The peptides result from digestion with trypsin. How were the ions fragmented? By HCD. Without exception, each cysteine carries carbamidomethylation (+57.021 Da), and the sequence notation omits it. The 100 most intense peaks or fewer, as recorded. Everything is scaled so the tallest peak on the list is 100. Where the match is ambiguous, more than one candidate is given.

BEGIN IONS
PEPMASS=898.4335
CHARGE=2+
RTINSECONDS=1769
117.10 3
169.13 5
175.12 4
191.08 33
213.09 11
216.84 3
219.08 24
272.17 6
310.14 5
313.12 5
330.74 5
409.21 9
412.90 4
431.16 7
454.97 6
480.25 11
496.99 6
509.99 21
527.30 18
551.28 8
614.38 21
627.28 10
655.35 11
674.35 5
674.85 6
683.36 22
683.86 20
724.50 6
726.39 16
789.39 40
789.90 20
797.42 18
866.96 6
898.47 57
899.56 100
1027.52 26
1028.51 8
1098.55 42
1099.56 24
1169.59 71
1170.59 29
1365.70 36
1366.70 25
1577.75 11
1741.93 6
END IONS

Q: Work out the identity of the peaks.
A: 1169.59 is y12; 1098.55 is y11; 789.39 is y16^2; 1365.70 is y14; 191.08 is a2; 1170.59 is y12 isotope; 1027.52 is y10; 1366.70 is y14 isotope; 219.08 is b2; 683.36 is y14^2; 683.86 is y14^2 isotope; 527.30 is y5; 797.42 is y8; 726.39 is y7; 213.09 is internal PD; 480.25 is internal PDPVA; 655.35 is y6; 627.28 is b6; 409.21 is internal PDPV; 551.28 is internal PDPVAA; 431.16 is b4; 272.17 is y2; 674.85 is y14-NH3^2; 674.35 is y14-H2O^2; 310.14 is internal PDP; 175.12 is y1

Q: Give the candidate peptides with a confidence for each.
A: M[+15.9949]APDPVAAETAAQGPTPR (prob. 99%)